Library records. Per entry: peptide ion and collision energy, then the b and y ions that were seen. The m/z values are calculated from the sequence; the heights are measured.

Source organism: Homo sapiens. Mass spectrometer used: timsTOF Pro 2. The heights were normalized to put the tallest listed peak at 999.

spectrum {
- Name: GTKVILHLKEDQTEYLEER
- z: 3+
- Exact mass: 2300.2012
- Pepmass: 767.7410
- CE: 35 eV
m/z;rel. int.;assignment
287.171;266;b3
304.162;444;y2
375.237;422;b7(2+)
386.240;999;b4
431.779;344;b8(2+)
433.204;344;y3
495.827;411;b9(2+)
499.324;411;b5
546.288;733;y4
560.348;555;b10(2+)
612.408;111;b6
617.861;710;b11(2+)
681.891;278;b12(2+)
709.352;466;y5
720.336;932;y11(2+)
732.414;344;b13(2+)
749.467;233;b7
796.936;244;b14(2+)
838.394;677;y6
845.408;588;y13(2+)
862.551;233;b8
901.950;311;y14(2+)
958.492;855;y15(2+)
999.531;977;b17(2+)
1008.026;233;y16(2+)
1067.500;444;y8
1072.073;633;y17(2+)
1119.688;266;b10
1182.527;255;y9
1234.715;111;b11
}

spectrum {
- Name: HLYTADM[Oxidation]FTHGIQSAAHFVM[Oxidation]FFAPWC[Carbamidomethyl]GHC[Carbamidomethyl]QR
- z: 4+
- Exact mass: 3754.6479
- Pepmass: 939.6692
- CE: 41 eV
m/z;rel. int.;assignment
251.150;446;b2
303.178;770;y2
409.163;635;y6(2+)
463.208;297;y3
515.261;283;b4
617.271;675;b10(2+)
657.289;391;y5
809.870;918;b14(2+)
817.319;162;y6
845.388;567;b15(2+)
848.361;513;b7
880.907;324;b16(2+)
929.902;567;y14(2+)
949.436;364;b17(2+)
1072.505;554;b19(2+)
1112.985;149;y18(2+)
1177.014;999;y19(2+)
}

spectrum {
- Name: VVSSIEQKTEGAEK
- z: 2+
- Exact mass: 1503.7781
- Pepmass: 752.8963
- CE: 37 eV
m/z;rel. int.;assignment
373.208;469;b4
634.304;224;y6
762.399;204;y7
1019.500;999;y9
1132.584;449;y10
1219.616;204;y11
1306.649;550;y12
}